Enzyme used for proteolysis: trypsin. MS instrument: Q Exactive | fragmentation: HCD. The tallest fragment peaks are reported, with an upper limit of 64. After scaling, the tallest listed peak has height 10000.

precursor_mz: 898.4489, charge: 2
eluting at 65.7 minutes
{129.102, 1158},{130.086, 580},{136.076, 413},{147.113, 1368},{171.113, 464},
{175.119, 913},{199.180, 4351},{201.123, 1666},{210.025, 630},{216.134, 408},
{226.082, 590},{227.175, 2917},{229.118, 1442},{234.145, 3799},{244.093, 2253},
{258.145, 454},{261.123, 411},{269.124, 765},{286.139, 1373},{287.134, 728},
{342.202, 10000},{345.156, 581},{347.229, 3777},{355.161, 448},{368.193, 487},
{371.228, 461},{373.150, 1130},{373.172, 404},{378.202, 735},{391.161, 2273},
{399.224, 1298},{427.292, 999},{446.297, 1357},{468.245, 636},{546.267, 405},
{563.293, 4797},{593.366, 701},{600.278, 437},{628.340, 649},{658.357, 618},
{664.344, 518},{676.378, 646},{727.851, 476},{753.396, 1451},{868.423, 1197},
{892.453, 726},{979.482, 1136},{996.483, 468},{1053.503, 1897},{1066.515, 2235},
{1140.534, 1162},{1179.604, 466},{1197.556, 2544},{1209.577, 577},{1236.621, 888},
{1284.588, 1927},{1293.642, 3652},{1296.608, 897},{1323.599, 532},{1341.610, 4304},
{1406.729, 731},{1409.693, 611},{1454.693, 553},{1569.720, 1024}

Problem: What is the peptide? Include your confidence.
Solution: ILDLGSGSGQDC[Carbamidomethyl]FVLSK
How sure: 0.99

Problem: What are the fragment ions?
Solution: {"129.10": "y1-18", "130.09": "y1-17", "147.11": "y1", "171.11": "internal LG", "199.18": "a2", "201.12": "internal LS", "216.13": "y2-18", "227.18": "b2", "229.12": "internal LD", "234.15": "y2", "244.09": "internal QD", "258.15": "internal LGS", "286.14": "internal DLG", "342.20": "b3", "347.23": "y3", "373.17": "internal DLGS", "399.22": "internal LDLG", "446.30": "y4", "593.37": "y5", "727.85": "y14^2+", "753.40": "y6", "868.42": "y7", "996.48": "y8", "1053.50": "y9", "1140.53": "y10", "1197.56": "y11", "1284.59": "y12", "1323.60": "y13-18", "1341.61": "y13", "1454.69": "y14", "1569.72": "y15"}

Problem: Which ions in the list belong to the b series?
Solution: b2 and b3.

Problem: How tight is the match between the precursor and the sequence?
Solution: The error is +0.6 ppm, given a calculated m/z of 898.4484.

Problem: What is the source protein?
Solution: Arsenite methyltransferase (PLOB_00002968, A0ABN8N5Q7), residues 74 to 90; number of other genes with the same peptide: 1.

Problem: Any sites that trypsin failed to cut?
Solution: It has none.